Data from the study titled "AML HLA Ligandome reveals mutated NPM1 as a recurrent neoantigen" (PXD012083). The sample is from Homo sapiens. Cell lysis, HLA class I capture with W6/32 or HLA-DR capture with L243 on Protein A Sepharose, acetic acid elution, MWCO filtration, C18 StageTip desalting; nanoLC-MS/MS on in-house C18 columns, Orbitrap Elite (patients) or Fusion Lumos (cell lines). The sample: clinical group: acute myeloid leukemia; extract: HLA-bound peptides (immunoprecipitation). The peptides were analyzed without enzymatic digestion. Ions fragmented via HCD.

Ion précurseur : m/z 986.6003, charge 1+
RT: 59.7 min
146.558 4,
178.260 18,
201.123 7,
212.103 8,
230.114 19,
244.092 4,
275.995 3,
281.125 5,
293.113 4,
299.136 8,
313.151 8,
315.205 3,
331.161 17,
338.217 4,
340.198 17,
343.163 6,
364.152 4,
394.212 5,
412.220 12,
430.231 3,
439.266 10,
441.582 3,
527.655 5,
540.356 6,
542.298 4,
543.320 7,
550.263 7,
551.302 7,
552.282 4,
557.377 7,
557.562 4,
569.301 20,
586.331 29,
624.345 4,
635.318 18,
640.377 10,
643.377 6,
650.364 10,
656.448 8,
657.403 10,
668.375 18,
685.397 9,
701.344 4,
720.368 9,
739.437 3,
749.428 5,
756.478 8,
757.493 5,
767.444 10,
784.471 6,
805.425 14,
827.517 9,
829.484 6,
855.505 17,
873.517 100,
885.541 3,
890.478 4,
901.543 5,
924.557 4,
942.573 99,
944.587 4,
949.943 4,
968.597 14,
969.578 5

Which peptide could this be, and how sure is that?
1. TQTVRVVAL, very high

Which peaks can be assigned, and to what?
y5 = 557.377, y6 = 656.448, y7 = 757.493, b2 = 230.114, b3 = 331.161, b4 = 430.231, b5 = 586.331, b6 = 685.397, b7 = 784.471, b8 = 855.505, y5-NH3 = 540.356, b4-H2O = 412.220, b5-NH3 = 569.301, b6-NH3 = 668.375, b7-NH3 = 767.444, a6 = 657.403, a7 = 756.478, parent-H2O = 968.597, parent-NH3 = 969.578

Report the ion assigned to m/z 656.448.
At m/z 656.448 the ion is y6, which denotes the last 6 residues (VRVVAL), charge 1+.

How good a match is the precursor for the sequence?
The expected m/z is 986.5993, making the error +1.0 ppm.

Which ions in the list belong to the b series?
b2, b3, b4, b5, b6, b7 and b8.

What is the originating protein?
Phosphomevalonate kinase (PMVK, Q15126), residues 126 to 134.